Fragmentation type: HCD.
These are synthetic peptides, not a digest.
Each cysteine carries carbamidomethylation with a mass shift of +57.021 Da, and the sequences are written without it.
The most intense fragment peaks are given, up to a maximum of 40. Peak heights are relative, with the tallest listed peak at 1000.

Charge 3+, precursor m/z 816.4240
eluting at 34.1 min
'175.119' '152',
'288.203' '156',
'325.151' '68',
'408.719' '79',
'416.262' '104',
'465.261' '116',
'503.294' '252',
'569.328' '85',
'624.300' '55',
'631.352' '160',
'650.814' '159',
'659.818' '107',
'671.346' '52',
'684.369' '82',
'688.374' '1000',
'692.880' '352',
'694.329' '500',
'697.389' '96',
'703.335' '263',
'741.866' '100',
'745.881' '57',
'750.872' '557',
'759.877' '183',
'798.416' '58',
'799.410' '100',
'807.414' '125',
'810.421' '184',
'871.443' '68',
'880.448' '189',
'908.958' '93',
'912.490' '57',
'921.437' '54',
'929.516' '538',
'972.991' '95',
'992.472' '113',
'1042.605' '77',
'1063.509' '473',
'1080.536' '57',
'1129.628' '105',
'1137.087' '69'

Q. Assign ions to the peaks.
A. {"y1 +R": 175.119, "y2 +I": 288.203, "y3 +Q": 416.262, "y4 +S": 503.294, "y5 +Q": 631.352, "y6 +G": 688.374, "y7(2+) +Q": 408.719, "y8 +L": 929.516, "y8(2+)": 465.261, "y9 +L": 1042.605, "y10 +S": 1129.628, "y13(2+) +PSA": 692.880, "b8": 921.437, "b9 +A": 992.472, "b10 +A": 1063.509, "b12(2+) +PS": 624.300, "b13(2+) +A": 659.818, "b14(2+) +S": 703.335, "b15(2+) +L": 759.877, "b17(2+) +LQ": 880.448, "b18(2+) +G": 908.958, "b19(2+) +Q": 972.991, "b21(2+) +SQ": 1080.536, "y6-NH3": 671.346, "y7-H2O": 798.416, "y7-NH3": 799.410, "y8-NH3": 912.490, "y13-NH3(2+)": 684.369, "b13-H2O(2+)": 650.814, "b14-H2O(2+)": 694.329, "b15-H2O(2+)": 750.872, "b16-H2O(2+)": 807.414, "b17-H2O(2+)": 871.443, "p-H2O(3+)": 810.421, "internal PSASLL": 569.328}

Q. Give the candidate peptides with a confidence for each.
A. TTSCEKLTAAPSASLLQGQSQIR - 0.99

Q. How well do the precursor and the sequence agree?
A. The deviation from the calculated m/z of 816.4235 is +0.6 ppm.

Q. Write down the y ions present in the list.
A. y1, y2, y3, y4, y5, y6, y7, y8, y9, y10 and y13.

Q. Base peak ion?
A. m/z 688.374 is y6: the last 6 residues (GQSQIR), charge 1+.